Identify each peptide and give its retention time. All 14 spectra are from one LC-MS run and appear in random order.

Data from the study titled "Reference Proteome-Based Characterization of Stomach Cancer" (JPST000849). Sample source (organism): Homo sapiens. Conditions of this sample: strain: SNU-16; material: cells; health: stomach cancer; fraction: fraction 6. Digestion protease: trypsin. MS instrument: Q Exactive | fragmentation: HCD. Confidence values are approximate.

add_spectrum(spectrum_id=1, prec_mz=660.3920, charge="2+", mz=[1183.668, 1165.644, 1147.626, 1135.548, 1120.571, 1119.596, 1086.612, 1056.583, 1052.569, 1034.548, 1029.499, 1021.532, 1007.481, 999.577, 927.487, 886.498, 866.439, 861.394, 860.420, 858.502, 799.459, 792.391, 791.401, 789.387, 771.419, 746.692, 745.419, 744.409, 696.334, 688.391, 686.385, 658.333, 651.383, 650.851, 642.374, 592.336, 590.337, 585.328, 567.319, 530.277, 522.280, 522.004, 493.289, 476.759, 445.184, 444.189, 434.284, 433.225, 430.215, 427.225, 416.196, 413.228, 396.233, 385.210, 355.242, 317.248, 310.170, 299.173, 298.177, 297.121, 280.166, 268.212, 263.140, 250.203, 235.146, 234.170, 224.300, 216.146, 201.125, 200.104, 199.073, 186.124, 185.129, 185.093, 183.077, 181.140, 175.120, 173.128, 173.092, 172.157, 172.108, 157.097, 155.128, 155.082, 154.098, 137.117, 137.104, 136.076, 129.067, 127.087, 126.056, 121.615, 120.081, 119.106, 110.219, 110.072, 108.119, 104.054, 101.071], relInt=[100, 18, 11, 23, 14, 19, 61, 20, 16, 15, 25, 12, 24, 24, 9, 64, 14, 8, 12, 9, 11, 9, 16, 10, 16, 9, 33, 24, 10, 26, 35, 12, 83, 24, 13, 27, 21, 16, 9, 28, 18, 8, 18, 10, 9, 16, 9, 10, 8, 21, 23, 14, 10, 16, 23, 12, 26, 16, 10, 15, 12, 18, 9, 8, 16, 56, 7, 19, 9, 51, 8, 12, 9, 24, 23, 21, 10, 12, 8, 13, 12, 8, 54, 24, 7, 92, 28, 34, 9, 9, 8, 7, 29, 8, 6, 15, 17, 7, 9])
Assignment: K(+8)PSISITTESLK(+8) (confident)
Fragment annotation:
ion	m/z
y11	1183.67
y1-H2O	137.12
precursor-H2O++	651.38
y8	886.50
y10	1086.61
b2	234.17
y1	155.13
y6	686.39
y11++	592.34
y9	999.58
y3	355.24
y2	268.21
b11	1165.64
y5	585.33
int. PSIS	385.21
b10	1052.57
b10-H2O	1034.55
int. PSI-H2O	280.17
y7	799.46
b11-H2O	1147.63
int. PSI	298.18
b4	434.28
y5-H2O	567.32
RT (min): 45.5

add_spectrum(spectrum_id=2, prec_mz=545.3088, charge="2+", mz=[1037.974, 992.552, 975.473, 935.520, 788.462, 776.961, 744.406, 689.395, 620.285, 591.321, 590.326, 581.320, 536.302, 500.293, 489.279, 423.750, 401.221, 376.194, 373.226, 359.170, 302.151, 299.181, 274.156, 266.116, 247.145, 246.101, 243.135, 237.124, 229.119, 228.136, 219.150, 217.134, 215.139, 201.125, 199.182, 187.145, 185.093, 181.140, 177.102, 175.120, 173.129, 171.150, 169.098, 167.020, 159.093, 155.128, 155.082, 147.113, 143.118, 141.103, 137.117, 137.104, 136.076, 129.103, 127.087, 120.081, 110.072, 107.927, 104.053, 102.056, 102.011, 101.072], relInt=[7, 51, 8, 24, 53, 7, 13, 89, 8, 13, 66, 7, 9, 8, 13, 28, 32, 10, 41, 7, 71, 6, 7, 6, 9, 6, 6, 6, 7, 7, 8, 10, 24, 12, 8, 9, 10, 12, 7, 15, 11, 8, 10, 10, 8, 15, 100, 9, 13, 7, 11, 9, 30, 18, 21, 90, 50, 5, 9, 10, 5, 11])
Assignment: PGFVVTLSNR (confident)
Fragment annotation:
ion	m/z
b2	155.08
F immonium	120.08
y6	689.40
b3	302.15
y5	590.33
y7	788.46
y9	992.55
a4	373.23
b4	401.22
int. TL	215.14
y8	935.52
a2	127.09
y1	175.12
y4	489.28
int. VT	201.13
int. VT-CO	173.13
y3	376.19
int. TL-CO	187.15
precursor-H2O++	536.30
int. FV	247.15
b5	500.29
int. FV-CO	219.15
a3	274.16
y3-NH3	359.17
RT (min): 62.8

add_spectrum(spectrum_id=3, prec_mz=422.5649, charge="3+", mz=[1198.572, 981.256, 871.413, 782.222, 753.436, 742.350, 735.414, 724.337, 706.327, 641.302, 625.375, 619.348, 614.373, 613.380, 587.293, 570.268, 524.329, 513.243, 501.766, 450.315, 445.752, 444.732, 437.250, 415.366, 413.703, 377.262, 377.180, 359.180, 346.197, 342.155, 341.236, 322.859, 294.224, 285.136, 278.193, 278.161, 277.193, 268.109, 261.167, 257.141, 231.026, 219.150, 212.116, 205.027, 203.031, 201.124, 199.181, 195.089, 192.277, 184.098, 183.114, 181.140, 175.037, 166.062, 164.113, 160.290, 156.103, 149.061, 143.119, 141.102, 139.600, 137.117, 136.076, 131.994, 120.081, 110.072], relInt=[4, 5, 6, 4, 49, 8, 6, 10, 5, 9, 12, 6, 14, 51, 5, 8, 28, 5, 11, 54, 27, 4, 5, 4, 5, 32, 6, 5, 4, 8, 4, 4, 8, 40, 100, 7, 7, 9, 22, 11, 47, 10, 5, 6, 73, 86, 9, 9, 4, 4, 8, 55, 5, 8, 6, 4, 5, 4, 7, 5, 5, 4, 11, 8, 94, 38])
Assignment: DLFHGATFVPR(+6) (confident)
Fragment annotation:
ion	m/z
y2	278.19
F immonium	120.08
a2	201.12
y1	181.14
y7	753.44
int. FH	285.14
H immonium	110.07
y3	377.26
y4	524.33
y8++	445.75
y2-NH3	261.17
y5	625.38
int. FH-CO	257.14
b7-H2O	724.34
b6	641.30
int. HG	195.09
int. FHG	342.16
b7	742.35
b5	570.27
b8-H2O	871.41
y1-NH3	164.11
int. GATF	377.18
b4	513.24
y2++	139.60
RT (min): 75.5

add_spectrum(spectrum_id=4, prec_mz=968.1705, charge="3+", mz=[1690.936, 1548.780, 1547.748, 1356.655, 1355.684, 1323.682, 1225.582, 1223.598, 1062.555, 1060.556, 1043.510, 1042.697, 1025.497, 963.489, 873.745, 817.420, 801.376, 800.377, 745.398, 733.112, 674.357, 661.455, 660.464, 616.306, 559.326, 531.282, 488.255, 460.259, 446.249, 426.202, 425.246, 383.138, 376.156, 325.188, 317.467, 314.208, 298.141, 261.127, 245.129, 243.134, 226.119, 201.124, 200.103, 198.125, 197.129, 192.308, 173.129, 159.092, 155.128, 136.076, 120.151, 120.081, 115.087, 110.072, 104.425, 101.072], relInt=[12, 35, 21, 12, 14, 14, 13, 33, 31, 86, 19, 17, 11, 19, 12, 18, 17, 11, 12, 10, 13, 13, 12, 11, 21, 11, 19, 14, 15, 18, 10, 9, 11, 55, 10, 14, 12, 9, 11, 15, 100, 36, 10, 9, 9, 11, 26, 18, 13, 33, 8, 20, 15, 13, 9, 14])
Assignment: TVLELM(ox)NPEAQLPQVYPFAADLYQK(+8) (confident)
Fragment annotation:
ion	m/z
int. PQ	226.12
y9	1060.56
int. PQV	325.19
b2	201.12
Y immonium	136.08
y10	1223.60
a2	173.13
y4	559.33
F immonium	120.08
y8	963.49
b9	1043.51
int. PEAQ	426.20
b7	817.42
y3	446.25
int. LE	243.13
b12	1355.68
Q immonium	101.07
b3	314.21
y1	155.13
y5	674.36
b11-NH3	1225.58
y6	745.40
int. PEA	298.14
int. PF	245.13
b7-NH3	800.38
b9-H2O	1025.50
b4-H2O	425.25
int. AQ	200.10
int. LM(ox)	261.13
int. PQ-CO	198.13
RT (min): 95.9

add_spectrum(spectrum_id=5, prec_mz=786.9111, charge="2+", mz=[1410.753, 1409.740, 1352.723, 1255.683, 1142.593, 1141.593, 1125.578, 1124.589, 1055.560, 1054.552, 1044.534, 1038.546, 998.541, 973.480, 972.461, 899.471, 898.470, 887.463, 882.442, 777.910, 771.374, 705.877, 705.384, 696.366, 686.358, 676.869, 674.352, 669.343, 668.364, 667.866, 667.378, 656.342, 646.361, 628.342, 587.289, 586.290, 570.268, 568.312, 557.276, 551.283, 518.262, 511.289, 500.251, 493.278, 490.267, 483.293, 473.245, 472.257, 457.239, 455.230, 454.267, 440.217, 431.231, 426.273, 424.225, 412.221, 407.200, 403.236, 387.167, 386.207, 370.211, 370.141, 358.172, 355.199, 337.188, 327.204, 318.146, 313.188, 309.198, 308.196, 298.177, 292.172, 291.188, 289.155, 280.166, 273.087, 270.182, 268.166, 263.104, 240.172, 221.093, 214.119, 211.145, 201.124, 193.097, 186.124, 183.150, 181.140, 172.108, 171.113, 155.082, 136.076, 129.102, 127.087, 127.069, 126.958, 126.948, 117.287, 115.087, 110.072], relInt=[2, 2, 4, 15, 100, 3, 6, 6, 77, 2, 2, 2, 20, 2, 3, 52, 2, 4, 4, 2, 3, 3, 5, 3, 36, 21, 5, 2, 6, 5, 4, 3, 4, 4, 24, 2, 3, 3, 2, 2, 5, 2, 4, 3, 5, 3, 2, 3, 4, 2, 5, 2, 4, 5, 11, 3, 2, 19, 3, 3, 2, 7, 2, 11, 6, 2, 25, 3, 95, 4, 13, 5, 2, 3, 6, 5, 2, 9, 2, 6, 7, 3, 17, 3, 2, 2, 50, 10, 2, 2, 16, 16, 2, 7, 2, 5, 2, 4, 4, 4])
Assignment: YGPLSGVNVVYDQR(+6) (confident)
Fragment annotation:
ion	m/z
y10	1142.59
y2	309.20
y9	1055.56
y7	899.47
int. PL-CO	183.15
y5	686.36
b3	318.15
y4	587.29
y12++	676.87
y8	998.54
a4	403.24
int. PL	211.15
Y immonium	136.08
int. GP	155.08
y11	1255.68
int. PLS	298.18
y3	424.23
int. GPLS	355.20
y1	181.14
int. GPL	268.17
int. GP-CO	127.09
b2	221.09
y10-H2O	1124.59
y12-H2O++ isotope	668.36
int. PLS-H2O	280.17
y12-H2O++	667.87
y13++	705.38
y2-NH3	292.17
int. PLSGV	454.27
a5	490.27
b7	674.35
b5	518.26
y7-NH3	882.44
y11++	628.34
b4	431.23
b9	887.46
b5-H2O	500.25
y12	1352.72
a7	646.36
int. LS	201.12
int. VN	214.12
b7-H2O	656.34
int. PLSGVN	568.31
int. VNV	313.19
b8-NH3	771.37
y4-NH3	570.27
int. GVNV	370.21
y13 isotope	1410.75
b6-H2O	557.28
y2-H2O	291.19
precursor-H2O++	777.91
y13	1409.74
int. SGVN	358.17
y3-NH3	407.20
a2	193.10
int. VN-CO	186.12
RT (min): 76.5

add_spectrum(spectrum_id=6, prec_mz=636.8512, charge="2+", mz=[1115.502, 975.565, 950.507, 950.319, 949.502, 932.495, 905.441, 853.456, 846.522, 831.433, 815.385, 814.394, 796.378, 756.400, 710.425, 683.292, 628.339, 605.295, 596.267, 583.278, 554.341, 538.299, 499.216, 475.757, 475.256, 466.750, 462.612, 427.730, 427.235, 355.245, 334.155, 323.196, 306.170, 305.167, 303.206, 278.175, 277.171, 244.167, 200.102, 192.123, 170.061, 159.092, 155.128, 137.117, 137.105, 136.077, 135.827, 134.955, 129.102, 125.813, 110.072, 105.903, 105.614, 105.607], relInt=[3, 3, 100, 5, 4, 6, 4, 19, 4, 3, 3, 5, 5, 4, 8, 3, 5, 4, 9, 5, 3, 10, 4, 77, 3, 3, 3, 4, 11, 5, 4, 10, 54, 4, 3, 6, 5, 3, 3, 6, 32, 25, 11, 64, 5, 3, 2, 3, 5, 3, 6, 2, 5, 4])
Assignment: WK(+8)PPQGTDSIK(+8) (confident)
Fragment annotation:
ion	m/z
y9	950.51
y9++	475.76
y1-H2O	137.12
b2-NH3	306.17
W immonium	159.09
y8	853.46
y1	155.13
y8++	427.24
b2	323.20
int. PPQGTD	596.27
y9-H2O	932.50
y6	628.34
y3	355.25
y7	756.40
int. PQGTD	499.22
y9-H2O++	466.75
RT (min): 35.5

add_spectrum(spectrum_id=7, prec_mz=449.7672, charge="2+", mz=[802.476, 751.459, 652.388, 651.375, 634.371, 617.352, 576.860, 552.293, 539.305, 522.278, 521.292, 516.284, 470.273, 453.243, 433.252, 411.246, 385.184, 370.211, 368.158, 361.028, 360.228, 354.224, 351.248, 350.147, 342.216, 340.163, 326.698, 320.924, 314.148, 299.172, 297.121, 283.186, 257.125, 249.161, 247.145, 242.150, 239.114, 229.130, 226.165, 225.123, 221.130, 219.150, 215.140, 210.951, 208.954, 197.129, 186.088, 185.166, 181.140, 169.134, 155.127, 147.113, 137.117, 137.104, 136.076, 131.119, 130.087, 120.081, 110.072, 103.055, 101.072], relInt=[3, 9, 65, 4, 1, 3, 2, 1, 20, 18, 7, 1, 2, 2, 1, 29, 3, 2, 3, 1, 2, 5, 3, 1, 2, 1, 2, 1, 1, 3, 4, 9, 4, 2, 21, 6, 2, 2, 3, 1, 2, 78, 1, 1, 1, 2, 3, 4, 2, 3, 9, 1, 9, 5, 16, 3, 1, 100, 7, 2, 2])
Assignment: FVIQGAGAK(+8) (confident)
Fragment annotation:
ion	m/z
F immonium	120.08
a2	219.15
y7	652.39
y5	411.25
b2	247.15
y6	539.31
y6-NH3	522.28
y1-H2O	137.12
y8	751.46
y1	155.13
y3	283.19
int. IQ	242.15
y4	354.22
int. QGA	257.13
int. QG	186.09
int. IQG	299.17
y2	226.17
Q immonium	101.07
b4-H2O	470.27
int. IQGA	370.21
y7++	326.70
b3-H2O	342.22
b3	360.23
int. QGAG	314.15
RT (min): 29.7

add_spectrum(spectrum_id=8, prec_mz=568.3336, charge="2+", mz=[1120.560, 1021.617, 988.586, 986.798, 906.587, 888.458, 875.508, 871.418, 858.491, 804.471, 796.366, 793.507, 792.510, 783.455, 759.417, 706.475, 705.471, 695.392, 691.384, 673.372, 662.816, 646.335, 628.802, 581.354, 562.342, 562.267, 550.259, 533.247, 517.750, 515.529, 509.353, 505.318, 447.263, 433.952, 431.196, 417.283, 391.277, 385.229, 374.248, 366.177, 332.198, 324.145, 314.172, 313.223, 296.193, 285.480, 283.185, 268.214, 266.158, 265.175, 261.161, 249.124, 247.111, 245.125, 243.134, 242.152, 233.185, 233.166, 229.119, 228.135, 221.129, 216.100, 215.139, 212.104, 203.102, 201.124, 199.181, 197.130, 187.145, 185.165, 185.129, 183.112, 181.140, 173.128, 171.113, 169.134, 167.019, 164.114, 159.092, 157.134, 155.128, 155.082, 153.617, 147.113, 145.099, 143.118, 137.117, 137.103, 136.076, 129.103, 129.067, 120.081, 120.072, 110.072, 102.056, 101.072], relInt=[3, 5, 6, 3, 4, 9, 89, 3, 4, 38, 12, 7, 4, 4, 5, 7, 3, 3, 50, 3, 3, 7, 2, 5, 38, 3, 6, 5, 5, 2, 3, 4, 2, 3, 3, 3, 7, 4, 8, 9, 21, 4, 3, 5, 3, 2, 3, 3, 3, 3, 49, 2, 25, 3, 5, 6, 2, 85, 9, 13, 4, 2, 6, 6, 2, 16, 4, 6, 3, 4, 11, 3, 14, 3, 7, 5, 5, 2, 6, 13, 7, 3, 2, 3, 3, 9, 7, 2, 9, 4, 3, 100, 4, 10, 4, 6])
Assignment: FLALEGNPLR(+6) (confident)
Fragment annotation:
ion	m/z
F immonium	120.08
y8	875.51
a2	233.17
y6	691.38
b2	261.16
y5	562.34
y7	804.47
b3	332.20
y1	181.14
int. LA-CO	157.13
int. LA	185.13
y3-NH3	374.25
y3	391.28
y9	988.59
int. NP	212.10
int. LE-CO	215.14
int. LE	243.13
E immonium	102.06
y4	505.32
y6-H2O	673.37
int. ALE	314.17
y1-NH3	164.11
RT (min): 78.7

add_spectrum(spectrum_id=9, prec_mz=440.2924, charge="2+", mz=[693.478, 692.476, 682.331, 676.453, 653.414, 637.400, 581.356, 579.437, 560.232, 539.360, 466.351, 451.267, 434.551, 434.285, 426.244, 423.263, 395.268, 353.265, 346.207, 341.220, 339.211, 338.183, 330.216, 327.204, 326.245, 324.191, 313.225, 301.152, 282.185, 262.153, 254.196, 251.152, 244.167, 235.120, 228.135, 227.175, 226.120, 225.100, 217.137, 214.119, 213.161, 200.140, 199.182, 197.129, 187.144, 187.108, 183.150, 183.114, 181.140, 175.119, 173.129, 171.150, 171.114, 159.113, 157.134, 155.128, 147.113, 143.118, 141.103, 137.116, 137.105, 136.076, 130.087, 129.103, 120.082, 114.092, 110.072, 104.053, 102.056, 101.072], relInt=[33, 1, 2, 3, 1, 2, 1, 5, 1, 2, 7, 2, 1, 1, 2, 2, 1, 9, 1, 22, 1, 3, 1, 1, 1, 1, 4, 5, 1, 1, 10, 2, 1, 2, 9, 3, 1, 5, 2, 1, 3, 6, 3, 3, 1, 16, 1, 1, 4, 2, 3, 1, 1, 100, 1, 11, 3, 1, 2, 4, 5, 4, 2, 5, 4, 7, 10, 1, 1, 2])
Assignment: SVNLLVVK(+8) (confident)
Fragment annotation:
ion	m/z
a2	159.11
y6	693.48
int. NLL	341.22
b2	187.11
y1	155.13
y2	254.20
int. NL	228.14
y3	353.27
y4	466.35
int. NL-CO	200.14
y5	579.44
b3	301.15
y1-H2O	137.12
y6-NH3	676.45
int. LV	213.16
int. LL	227.18
int. LL-CO	199.18
int. VNL	327.20
int. LLV	326.25
int. VN	214.12
RT (min): 58.3

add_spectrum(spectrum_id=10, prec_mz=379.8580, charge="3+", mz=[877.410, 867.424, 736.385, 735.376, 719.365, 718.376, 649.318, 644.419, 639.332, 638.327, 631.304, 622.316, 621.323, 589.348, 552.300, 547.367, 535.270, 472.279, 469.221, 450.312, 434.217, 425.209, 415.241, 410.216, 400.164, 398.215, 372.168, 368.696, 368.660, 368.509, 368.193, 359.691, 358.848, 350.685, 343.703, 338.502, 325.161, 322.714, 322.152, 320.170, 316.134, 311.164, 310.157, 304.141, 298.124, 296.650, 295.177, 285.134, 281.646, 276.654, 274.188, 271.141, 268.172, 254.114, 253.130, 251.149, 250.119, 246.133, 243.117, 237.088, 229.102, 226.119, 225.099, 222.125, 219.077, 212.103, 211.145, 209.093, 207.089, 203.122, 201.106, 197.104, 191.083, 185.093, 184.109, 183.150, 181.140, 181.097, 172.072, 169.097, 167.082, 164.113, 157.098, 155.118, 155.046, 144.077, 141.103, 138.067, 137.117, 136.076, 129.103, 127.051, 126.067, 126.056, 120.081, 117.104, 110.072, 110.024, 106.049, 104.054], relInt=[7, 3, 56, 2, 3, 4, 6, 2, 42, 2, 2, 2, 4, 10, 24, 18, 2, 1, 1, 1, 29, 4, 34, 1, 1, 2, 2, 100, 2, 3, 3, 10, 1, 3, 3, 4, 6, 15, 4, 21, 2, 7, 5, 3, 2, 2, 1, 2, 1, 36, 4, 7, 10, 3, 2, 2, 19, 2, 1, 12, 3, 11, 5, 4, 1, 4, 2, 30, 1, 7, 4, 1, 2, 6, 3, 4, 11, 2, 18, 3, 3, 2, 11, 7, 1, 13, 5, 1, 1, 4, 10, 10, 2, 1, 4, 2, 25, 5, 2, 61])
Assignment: NGVMPSHFSR(+6) (confident)
Fragment annotation:
ion	m/z
y6++	368.70
M immonium	104.05
y6	736.39
y5	639.33
y4++	276.65
y3	415.24
y7++	434.22
H immonium	110.07
y4	552.30
y5++	320.17
b2	172.07
a2	144.08
y1	181.14
int. GV	157.10
y2	268.17
int. GV-CO	129.10
y6-H2O++	359.69
y5-H2O++	311.16
b3	271.14
int. PS	185.09
int. SH	225.10
F immonium	120.08
y5-H2O	621.32
int. MP-CO	201.11
y6-H2O	718.38
y7-H2O++	425.21
int. PSH	322.15
int. PSH-H2O	304.14
y7	867.42
y6-NH3	719.37
b3-NH3	254.11
int. MP	229.10
int. PS-H2O	167.08
y2-NH3	251.15
int. HF	285.13
y4-NH3	535.27
y3-NH3	398.22
b3-H2O	253.13
int. SHF	372.17
int. MPS-H2O	298.12
int. MPS	316.13
y1-NH3	164.11
b2-NH3	155.05
int. PSHF	469.22
int. SH-CO	197.10
int. SH-H2O	207.09
RT (min): 27.6

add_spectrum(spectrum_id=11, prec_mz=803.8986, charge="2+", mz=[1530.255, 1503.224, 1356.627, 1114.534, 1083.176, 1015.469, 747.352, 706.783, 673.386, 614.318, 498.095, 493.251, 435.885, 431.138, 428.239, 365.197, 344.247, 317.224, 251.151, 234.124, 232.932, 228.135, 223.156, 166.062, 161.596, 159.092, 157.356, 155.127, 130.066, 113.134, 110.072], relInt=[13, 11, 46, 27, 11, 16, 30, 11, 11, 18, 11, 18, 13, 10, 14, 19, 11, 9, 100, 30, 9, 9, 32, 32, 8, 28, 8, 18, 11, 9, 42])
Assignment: LHNQVNGTEWSWK(+8) (confident)
Fragment annotation:
ion	m/z
b2	251.15
y11	1356.63
H immonium	110.07
a2	223.16
y12++	747.35
W immonium	159.09
y9	1114.53
b3	365.20
y1	155.13
y4	614.32
b4	493.25
y8	1015.47
y3	428.24
int. QV	228.14
RT (min): 55.5

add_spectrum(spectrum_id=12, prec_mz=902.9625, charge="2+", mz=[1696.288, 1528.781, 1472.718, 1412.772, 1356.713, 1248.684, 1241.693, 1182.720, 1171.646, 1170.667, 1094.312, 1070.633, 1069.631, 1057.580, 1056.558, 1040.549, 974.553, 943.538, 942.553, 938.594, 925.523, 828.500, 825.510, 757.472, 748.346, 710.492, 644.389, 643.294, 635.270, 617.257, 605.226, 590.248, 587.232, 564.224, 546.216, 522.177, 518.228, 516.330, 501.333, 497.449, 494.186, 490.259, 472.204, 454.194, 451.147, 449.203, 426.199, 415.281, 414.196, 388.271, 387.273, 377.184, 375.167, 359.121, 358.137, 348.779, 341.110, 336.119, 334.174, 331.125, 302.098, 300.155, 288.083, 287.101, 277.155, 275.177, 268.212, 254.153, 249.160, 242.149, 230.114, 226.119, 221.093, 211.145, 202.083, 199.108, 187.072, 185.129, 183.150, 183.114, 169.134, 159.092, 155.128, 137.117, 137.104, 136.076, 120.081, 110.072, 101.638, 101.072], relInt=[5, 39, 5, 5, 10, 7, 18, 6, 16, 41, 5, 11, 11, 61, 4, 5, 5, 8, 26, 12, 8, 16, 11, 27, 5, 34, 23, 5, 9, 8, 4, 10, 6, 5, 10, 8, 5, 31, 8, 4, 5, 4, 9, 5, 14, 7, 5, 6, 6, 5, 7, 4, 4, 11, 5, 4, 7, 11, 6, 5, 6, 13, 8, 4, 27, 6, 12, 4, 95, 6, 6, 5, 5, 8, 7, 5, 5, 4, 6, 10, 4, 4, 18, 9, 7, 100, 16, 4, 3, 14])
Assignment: LYGDDALDNALQTFIK(+8) (confident)
Fragment annotation:
ion	m/z
Y immonium	136.08
a2	249.16
y9	1057.58
y10	1170.67
y14	1528.78
y4	516.33
b2	277.16
y6	757.47
y8	942.55
y5	644.39
y1	155.13
y11	1241.69
F immonium	120.08
y7	828.50
int. YGDD	451.15
Q immonium	101.07
int. DAL	300.16
y2	268.21
int. GDDA	359.12
int. YGD	336.12
b5-H2O	546.22
y12	1356.71
y1-H2O	137.12
b6	635.27
y8-NH3	925.52
int. GDD	288.08
b6-H2O	617.26
b4	449.20
int. QT	230.11
b3	334.17
y3	415.28
int. DDA	302.10
int. LQ	242.15
y9-NH3	1040.55
int. YG	221.09
b7	748.35
int. DA	187.07
int. AL	185.13
int. QTF	377.18
RT (min): 96.8

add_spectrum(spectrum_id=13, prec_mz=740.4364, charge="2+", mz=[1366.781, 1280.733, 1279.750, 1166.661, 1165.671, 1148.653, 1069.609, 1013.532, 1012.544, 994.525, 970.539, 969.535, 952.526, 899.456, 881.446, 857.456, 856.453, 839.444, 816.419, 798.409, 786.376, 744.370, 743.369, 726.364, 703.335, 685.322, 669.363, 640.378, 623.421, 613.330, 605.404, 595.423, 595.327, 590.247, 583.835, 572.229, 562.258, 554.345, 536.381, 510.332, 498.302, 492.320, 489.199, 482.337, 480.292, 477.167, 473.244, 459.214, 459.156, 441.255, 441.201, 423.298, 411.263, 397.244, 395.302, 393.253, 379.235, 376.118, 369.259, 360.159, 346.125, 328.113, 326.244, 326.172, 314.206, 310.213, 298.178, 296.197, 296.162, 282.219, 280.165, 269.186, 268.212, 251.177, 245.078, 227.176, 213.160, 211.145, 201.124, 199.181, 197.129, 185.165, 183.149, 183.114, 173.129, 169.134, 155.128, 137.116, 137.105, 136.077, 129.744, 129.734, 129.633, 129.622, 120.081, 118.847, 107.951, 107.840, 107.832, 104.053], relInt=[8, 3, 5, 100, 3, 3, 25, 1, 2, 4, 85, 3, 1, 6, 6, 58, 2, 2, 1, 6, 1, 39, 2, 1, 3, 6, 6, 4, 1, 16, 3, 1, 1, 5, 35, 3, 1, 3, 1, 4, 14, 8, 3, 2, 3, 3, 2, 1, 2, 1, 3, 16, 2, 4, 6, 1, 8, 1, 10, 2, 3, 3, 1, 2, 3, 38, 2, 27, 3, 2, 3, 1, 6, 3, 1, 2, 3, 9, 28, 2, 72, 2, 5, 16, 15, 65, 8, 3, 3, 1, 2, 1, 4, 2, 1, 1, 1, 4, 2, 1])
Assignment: ISLPVILMDETLK(+8) (confident)
Fragment annotation:
ion	m/z
y10	1166.66
y8	970.54
int. PV	197.13
int. PV-CO	169.13
y7	857.46
y6	744.37
int. LPV	310.21
y10++	583.84
b2	201.12
b3-H2O	296.20
y9	1069.61
int. LPVI	423.30
y5	613.33
b2-H2O	183.11
a2	173.13
y4	498.30
y3	369.26
int. LP	211.15
y1	155.13
y12	1366.78
b5-H2O	492.32
int. PVILMD	669.36
y2	268.21
int. LP-CO	183.15
y11	1279.75
int. SLPV	397.24
y11++	640.38
b5	510.33
y1-H2O	137.12
y10-H2O	1148.65
b3	314.21
int. DET	346.13
int. VI	213.16
y4-H2O	480.29
b6-H2O	605.40
int. DET-H2O	328.11
int. SLP-H2O	280.17
int. LMDE	489.20
int. MDET	477.17
int. SLP	298.18
int. IL	227.18
int. VI-CO	185.17
int. IL-CO	199.18
y7-H2O	839.44
int. LMD	360.16
a5	482.34
int. ILMD	473.24
b4	411.26
b4-H2O	393.25
y8-H2O	952.53
int. VIL	326.24
b6	623.42
int. MDE	376.12
M immonium	104.05
a6	595.42
int. DE	245.08
y6-H2O	726.36
RT (min): 96.9

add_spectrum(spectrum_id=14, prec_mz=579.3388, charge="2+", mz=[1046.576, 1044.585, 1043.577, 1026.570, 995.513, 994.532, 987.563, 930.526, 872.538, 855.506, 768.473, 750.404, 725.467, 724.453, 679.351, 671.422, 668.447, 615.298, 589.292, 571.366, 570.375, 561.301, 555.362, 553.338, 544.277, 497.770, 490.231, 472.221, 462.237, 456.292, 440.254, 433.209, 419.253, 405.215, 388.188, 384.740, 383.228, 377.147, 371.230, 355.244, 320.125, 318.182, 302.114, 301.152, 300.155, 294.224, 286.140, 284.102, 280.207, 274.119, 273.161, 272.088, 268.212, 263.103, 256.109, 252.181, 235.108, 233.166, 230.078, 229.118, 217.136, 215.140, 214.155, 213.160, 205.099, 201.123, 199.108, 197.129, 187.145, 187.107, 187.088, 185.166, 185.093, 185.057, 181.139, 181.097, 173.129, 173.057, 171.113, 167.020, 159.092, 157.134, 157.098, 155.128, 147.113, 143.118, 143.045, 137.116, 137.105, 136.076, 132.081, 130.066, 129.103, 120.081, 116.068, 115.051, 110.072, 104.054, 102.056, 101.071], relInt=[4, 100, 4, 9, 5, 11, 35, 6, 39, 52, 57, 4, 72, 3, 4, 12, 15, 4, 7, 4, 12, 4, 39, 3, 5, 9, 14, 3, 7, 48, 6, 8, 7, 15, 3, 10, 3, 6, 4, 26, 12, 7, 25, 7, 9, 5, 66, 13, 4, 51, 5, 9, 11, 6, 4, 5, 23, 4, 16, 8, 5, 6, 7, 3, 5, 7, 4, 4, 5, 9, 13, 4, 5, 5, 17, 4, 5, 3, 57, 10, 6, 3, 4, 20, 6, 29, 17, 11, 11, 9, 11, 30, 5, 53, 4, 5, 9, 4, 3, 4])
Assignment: IGDFGLVTSLK(+8) (confident)
Fragment annotation:
ion	m/z
y10	1044.59
y7	725.47
b3	286.14
b2	171.11
F immonium	120.08
y8-NH3	855.51
y4	456.29
y8	872.54
y5	555.36
y9	987.56
a2	143.12
y3	355.24
int. DF-CO	235.11
y1	155.13
a4	405.22
y6	668.45
b5	490.23
int. GDF	320.13
y2	268.21
y1-H2O	137.12
y10-H2O	1026.57
b4	433.21
a5	462.24
int. VT	201.12
int. FGL	318.18
int. DF	263.10
int. GDFG	377.15
int. VT-CO	173.13
int. FG	205.10
int. LV-CO	185.17
int. GLVT	371.23
int. GD	173.06
b5-H2O	472.22
int. LV	213.16
RT (min): 85.8